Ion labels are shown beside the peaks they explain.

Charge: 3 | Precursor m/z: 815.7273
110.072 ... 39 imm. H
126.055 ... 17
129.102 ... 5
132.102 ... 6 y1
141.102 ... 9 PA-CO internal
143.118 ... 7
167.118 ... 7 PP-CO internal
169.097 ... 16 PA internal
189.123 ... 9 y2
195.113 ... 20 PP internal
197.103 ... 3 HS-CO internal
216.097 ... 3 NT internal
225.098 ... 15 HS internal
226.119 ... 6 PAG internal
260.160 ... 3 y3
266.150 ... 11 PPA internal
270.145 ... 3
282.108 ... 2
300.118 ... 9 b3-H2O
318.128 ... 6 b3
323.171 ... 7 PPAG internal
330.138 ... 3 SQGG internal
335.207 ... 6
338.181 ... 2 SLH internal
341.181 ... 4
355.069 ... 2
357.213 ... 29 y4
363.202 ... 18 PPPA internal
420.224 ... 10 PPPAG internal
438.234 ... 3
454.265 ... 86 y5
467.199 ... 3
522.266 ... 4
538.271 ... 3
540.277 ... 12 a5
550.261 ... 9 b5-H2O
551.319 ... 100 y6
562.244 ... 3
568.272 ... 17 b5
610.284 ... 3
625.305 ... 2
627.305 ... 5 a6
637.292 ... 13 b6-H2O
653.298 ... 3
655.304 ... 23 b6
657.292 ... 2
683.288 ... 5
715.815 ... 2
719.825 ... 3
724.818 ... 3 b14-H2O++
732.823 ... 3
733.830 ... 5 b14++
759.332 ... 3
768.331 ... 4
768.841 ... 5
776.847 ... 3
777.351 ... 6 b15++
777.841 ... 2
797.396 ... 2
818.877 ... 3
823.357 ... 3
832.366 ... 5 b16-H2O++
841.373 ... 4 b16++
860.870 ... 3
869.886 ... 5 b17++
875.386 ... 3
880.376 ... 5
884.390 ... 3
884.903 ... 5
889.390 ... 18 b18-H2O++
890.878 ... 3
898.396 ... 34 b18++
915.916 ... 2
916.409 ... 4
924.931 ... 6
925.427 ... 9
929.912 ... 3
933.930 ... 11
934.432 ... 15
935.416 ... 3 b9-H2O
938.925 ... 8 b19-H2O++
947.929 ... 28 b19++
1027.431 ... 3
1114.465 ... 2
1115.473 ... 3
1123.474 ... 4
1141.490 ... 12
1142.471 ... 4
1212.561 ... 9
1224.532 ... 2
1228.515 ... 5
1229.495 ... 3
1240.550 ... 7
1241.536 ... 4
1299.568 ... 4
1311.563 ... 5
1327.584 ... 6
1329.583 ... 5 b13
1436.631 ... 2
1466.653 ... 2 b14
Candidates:
#1 ETSLHSPSNTSTSHSQGGVPPPAGI	confident, 99%
Chemical formula: C102H161N31O39
Monoisotopic mass: 2444.1568 Da
Error: +1.3 ppm
Intensity explained: 71%
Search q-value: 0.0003
From protein: Synaptophysin like 1 (SYPL1, A0A8W4FCL5)
Position in protein: 305-329
Taxon: Sus scrofa
Neutral mass: 2444.160 Da

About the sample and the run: Species of origin: Sus scrofa domesticus. The digestion used trypsin. Data acquired on Q Exactive.